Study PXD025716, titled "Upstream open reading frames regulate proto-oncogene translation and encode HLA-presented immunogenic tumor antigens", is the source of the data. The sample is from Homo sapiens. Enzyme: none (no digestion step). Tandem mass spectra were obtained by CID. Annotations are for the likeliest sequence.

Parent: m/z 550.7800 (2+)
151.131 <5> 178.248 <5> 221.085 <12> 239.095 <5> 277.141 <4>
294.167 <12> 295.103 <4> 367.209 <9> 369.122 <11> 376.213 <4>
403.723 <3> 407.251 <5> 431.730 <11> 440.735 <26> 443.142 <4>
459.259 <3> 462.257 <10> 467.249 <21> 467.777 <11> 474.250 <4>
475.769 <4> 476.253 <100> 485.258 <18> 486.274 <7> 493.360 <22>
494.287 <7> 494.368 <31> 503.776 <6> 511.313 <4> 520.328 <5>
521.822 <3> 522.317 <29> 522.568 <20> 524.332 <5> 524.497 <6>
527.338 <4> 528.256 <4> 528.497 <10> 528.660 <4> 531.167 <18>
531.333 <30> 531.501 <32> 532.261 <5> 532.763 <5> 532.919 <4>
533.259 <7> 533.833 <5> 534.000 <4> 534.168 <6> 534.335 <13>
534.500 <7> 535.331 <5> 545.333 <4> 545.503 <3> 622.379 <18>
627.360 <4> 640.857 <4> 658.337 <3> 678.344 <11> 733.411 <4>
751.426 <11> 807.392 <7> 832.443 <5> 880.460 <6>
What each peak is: 476.253 is b8(2+), 440.735 is b7(2+), 467.249 is b8-18(2+), 622.379 is b5, 294.167 is b2, 431.730 is b7-18(2+), 751.426 is b6, 367.209 is b6-18(2+), 807.392 is y7, 494.287 is b4, 880.460 is b7, 407.251 is b3, 277.141 is b2-17, 376.213 is b6(2+), 733.411 is b6-18
Matches:
  HRISKEEAM (secure, 99%)
Modified residues: none | Calculated monoisotopic mass: 1099.5444 Da | Mass error: +0.9 ppm | Share of listed intensity explained: 36% | Bond coverage: 7 of 8 | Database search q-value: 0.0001 | Protein match: Large ribosomal subunit protein uL5 (RPL11, P62913) | Observed mass: 1099.545 Da | Order taken from the database: H1-R2